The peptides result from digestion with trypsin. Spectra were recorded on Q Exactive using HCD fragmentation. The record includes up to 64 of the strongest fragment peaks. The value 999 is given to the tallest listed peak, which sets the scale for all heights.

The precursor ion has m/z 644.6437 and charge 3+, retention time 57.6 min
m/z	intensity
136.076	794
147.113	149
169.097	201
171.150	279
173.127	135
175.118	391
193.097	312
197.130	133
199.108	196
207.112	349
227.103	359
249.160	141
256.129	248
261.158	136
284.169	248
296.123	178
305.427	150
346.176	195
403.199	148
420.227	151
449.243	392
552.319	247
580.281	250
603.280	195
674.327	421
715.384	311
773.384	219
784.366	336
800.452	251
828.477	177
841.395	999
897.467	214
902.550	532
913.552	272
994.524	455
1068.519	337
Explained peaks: y1 147.113 | y2 284.169 | y4 603.280 | y5 674.327 | y6 773.384 | b2 169.097 | b3 256.129 | b4 403.199
Match: APSFPESVADGTVATW[Dioxidation]HK (possible, 40%)